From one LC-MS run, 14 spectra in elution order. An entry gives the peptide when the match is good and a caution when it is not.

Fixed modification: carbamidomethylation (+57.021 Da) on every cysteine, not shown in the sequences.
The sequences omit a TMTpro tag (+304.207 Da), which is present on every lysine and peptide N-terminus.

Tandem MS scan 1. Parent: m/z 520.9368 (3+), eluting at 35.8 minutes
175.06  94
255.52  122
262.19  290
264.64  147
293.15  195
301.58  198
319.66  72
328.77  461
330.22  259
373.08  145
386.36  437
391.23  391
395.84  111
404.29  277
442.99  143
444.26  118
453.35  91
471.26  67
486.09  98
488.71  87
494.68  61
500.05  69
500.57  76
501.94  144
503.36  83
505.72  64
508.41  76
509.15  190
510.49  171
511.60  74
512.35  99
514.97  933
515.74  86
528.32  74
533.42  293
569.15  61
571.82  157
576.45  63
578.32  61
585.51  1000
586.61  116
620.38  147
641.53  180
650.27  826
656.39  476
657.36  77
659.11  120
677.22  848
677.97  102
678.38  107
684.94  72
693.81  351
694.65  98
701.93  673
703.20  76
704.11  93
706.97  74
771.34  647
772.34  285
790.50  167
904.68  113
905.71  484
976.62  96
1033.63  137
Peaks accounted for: 175.06 y1; 391.23 y3; 528.32 y4; 264.64 y4 2+; 293.15 y5 2+; 656.39 y6; 328.77 y6 2+; 771.34 y7; 386.36 y7 2+; 442.99 y8 2+; 471.26 y9 2+; 404.29 b1; 533.42 b2; 620.38 b3; 790.50 b5; 453.35 b6 2+; 976.62 b7; 488.71 b7 2+; 1033.63 b8; 693.81 b11 2+; 319.66 y6-H2O 2+; 505.72 y10-H2O 2+; 444.26 b6-H2O 2+; 508.41 b8-H2O 2+; 684.94 b11-H2O 2+; 657.36 y6 iso1; 772.34 y7 iso1
Proposed peptides: {"VQ(deam)SGLDAGHSER": "98%"}

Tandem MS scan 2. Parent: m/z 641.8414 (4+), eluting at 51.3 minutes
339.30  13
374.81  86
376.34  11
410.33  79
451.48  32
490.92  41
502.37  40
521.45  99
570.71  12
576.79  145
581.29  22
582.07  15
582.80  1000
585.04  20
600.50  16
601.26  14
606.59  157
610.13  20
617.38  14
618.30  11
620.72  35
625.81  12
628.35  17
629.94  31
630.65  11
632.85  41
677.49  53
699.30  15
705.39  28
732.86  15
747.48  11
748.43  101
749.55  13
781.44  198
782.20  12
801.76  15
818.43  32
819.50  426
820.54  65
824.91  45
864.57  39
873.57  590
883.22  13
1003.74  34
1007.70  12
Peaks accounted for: 451.48 y1; 490.92 y3 2+; 781.44 y8 2+; 521.45 y8 3+; 873.57 y10 2+; 582.80 y10 3+; 606.59 y11 3+; 677.49 b4; 748.43 b5; 374.81 b5 2+; 819.50 b6; 1003.74 b8; 502.37 b8 2+; 864.57 y10-H2O 2+; 576.79 y10-H2O 3+; 749.55 b5 iso1; 820.54 b6 iso1
Proposed peptides: {"AEDGAAPSPSSET(ph)PKK": "65%", "AEDGAAPSPS(ph)SETPKK": "15%", "AEDGAAPSPSS(ph)ETPKK": "15%"}

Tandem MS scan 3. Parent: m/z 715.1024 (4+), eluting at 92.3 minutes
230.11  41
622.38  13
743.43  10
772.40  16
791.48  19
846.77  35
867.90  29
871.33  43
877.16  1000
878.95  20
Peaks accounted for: 230.11 y2; 791.48 b4; 877.16 b20 3+
Proposed peptides: {"IIIFEQENFQGHSHELSGPCPN": "60%"}

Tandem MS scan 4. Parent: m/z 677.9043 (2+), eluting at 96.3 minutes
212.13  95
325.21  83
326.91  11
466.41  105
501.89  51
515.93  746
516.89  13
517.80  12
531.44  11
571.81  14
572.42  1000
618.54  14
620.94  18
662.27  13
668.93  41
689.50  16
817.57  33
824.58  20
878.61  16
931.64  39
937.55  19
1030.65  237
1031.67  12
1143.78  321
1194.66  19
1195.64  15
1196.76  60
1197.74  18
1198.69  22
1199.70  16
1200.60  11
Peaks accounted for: 531.44 b2; 689.50 b4; 817.57 b6; 668.93 parent-H2O 2+
Proposed peptides: {"LLSAGATRVY": "90%"}

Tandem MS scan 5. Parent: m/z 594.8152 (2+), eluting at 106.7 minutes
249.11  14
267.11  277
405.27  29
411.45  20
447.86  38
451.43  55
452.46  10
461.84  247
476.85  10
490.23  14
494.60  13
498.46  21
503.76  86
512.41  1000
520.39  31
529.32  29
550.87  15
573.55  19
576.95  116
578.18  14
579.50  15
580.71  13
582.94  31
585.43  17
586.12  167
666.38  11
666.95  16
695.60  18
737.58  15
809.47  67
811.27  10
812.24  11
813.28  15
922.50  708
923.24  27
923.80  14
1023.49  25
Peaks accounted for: 267.11 y2; 809.47 b4; 922.50 b5; 1023.49 b6; 586.12 parent-H2O 2+
Proposed peptides: {"FNENITF": "98%"}

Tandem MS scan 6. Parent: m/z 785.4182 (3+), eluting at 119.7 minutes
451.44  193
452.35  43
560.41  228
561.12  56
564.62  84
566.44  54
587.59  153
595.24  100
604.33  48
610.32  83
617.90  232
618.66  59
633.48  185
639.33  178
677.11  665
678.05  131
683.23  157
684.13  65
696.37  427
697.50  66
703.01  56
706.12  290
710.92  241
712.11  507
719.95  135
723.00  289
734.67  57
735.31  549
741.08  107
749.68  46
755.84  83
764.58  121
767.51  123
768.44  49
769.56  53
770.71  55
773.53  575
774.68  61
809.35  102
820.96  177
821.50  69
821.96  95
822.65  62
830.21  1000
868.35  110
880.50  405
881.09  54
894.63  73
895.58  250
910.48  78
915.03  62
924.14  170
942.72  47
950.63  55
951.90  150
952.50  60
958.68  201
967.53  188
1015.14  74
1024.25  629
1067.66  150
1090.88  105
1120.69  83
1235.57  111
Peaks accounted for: 595.24 y6; 696.37 y7; 809.35 y8; 910.48 y9; 1120.69 y11; 1235.57 y12; 560.41 b7 2+; 617.90 b8 2+; 723.00 b10 2+; 773.53 b11 2+; 830.21 b12 2+; 880.50 b13 2+; 924.14 b14 2+; 967.53 b15 2+; 1024.25 b16 2+; 1067.66 b17 2+; 764.58 b11-H2O 2+; 820.96 b12-H2O 2+; 915.03 b14-H2O 2+; 958.68 b15-H2O 2+; 1015.14 b16-H2O 2+; 697.50 y7 iso1
Proposed peptides: {"YRIPADVDPLTITSSLSSD": "99%"}

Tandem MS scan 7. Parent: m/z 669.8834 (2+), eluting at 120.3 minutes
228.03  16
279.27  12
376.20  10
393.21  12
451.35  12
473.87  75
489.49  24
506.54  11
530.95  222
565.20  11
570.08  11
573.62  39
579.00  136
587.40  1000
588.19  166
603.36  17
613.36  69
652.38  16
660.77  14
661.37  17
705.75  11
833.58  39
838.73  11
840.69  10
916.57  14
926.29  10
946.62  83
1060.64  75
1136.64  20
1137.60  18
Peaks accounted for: 279.27 y2; 489.49 b2; 833.58 b5; 946.62 b6; 1060.64 b7
Proposed peptides: {"ALSEQINIF": "90%"}

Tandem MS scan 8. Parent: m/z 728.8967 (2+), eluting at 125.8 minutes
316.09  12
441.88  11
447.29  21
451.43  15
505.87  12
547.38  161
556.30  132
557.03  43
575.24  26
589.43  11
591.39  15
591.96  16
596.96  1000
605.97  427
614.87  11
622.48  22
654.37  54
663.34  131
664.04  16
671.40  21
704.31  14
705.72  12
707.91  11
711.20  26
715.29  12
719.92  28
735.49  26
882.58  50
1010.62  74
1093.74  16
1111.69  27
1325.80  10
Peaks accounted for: 447.29 y4; 575.24 y5; 622.48 b3; 735.49 b4; 882.58 b5; 1010.62 b6; 1111.69 b7; 1325.80 b9; 719.92 parent-H2O 2+
Proposed peptides: {"TTDIFQTVDL": "90%"}

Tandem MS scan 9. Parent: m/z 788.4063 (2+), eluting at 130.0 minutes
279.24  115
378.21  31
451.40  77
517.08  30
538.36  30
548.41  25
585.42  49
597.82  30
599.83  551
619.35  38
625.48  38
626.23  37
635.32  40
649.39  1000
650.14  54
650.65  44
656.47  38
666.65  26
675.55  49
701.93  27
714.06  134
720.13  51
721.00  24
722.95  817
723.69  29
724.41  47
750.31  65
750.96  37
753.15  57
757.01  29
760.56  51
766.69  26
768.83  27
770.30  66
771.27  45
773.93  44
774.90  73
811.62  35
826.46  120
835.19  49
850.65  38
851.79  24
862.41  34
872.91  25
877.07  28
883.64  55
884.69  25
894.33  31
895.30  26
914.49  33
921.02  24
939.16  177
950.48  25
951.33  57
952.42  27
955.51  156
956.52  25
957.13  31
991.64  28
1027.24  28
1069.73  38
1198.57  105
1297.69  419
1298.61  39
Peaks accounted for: 279.24 y2; 378.21 y3; 750.31 y6; 656.47 b3; 826.46 b5; 955.51 b6; 1198.57 b8; 1297.69 b9; 956.52 b6 iso1; 1298.61 b9 iso1
Proposed peptides: {"GMYGIENEVFL": "90%"}

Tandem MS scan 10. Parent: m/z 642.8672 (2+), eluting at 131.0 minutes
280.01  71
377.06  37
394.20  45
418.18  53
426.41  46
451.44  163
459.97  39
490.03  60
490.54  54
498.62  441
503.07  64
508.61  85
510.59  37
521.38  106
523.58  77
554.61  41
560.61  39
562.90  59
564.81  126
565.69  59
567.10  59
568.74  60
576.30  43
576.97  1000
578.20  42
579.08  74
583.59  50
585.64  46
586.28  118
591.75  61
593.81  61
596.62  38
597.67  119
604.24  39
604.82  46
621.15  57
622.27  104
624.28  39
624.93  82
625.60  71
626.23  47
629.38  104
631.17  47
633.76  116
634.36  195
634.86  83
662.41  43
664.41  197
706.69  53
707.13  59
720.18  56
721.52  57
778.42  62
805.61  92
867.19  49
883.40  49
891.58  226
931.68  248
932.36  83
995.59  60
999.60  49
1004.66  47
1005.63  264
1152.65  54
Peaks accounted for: 280.01 y2; 394.20 y3; 621.15 y6; 418.18 b1; 664.41 b3; 721.52 b4; 778.42 b5; 891.58 b6; 1005.63 b7; 1152.65 b8; 377.06 y3-NH3; 604.24 y6-NH3; 633.76 parent-H2O 2+
Proposed peptides: {"LFVGGLNFN": "99%"}

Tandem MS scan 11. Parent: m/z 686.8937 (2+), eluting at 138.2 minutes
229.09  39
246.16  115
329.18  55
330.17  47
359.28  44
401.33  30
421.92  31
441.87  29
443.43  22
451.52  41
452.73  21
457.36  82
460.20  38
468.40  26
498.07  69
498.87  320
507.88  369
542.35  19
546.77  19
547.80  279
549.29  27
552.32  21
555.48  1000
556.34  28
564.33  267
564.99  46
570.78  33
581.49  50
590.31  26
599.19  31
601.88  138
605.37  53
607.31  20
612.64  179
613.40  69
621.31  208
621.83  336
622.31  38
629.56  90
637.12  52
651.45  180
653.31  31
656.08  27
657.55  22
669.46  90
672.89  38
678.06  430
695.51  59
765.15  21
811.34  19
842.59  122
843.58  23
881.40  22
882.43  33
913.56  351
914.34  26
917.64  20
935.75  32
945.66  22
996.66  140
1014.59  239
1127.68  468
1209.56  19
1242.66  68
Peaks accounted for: 246.16 y2; 359.28 y3; 468.40 b1; 581.49 b2; 695.51 b3; 842.59 b4; 913.56 b5; 1014.59 b6; 1127.68 b7; 229.09 y2-NH3; 564.33 b2-NH3; 996.66 b6-H2O; 678.06 parent-H2O 2+; 843.58 b4 iso1
Proposed peptides: {"YLNFATLNL": "99%"}

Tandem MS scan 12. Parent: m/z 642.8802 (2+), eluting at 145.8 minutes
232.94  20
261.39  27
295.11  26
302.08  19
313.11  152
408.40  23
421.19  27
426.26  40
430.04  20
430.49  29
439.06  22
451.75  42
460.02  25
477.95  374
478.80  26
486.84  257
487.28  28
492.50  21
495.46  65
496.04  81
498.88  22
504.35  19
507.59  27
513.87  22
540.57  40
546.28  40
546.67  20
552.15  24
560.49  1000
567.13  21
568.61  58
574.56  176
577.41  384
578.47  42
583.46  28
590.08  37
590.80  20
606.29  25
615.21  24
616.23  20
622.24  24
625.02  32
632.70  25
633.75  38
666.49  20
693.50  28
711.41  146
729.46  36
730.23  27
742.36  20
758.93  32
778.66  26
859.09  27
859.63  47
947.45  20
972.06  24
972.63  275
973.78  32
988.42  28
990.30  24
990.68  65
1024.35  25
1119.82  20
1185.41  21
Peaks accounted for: 313.11 y2; 426.26 y3; 711.41 y6; 574.56 b3; 859.63 b6; 972.63 b7; 1119.82 b8; 295.11 y2-H2O; 693.50 y6-H2O; 546.28 a3; 973.78 b7 iso1
Proposed peptides: {"GVIPSTLFF": "99%"}

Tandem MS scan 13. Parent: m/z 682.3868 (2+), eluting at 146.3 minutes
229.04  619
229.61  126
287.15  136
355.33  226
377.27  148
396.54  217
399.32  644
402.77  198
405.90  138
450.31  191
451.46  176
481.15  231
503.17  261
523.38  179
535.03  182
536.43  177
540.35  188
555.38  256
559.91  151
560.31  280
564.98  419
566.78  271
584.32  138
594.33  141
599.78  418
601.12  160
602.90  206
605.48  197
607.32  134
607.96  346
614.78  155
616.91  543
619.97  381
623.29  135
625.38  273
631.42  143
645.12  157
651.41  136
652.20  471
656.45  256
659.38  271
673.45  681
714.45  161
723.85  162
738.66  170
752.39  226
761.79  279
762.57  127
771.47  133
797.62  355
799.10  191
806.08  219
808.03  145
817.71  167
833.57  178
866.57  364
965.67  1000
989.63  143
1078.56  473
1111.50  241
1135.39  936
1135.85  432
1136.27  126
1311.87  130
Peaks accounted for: 229.04 y2; 399.32 y4; 555.38 y6; 817.71 y8; 866.57 b5; 965.67 b6; 1078.56 b7; 1135.85 b8; 673.45 parent-H2O 2+
Proposed peptides: {"ELMMGVLGPL": "98%"}

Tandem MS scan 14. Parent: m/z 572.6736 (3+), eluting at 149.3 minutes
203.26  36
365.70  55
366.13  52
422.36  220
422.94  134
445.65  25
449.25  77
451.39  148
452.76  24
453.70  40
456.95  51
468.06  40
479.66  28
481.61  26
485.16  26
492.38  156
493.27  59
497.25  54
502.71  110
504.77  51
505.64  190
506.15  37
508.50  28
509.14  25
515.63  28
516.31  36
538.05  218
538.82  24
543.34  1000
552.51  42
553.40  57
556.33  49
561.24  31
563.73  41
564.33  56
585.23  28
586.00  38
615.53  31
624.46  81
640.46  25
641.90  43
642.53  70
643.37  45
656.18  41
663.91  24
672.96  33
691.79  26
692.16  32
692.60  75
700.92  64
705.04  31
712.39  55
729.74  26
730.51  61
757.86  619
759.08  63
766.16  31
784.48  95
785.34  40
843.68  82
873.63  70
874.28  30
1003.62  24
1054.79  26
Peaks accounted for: 203.26 y2; 642.53 y7; 873.63 y9; 730.51 b5; 843.68 b6; 422.36 b6 2+; 1003.62 b7; 502.71 b7 2+; 538.05 b8 2+; 757.86 b13 2+; 543.34 b14 3+; 624.46 y7-H2O
Proposed peptides: {"GLIAAICAGPTALLA": "90%"}

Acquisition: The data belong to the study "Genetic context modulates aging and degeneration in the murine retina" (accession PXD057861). Sample: Mus musculus. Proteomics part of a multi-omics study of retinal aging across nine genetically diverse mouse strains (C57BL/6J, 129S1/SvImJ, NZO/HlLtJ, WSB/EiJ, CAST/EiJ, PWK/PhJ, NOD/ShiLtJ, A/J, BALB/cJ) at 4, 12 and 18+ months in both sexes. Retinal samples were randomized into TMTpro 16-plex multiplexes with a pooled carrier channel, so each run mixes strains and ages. Recorded for this sample: material: retina; mixed conditions: nine mouse strains at 4, 12 and 18 months, both sexes, plus pooled carrier channel. The protein sample was treated with trypsin for digestion. How were the spectra acquired? On Orbitrap Eclipse, using CID. Fragment masses are of low resolution, good to about 0.5 m/z.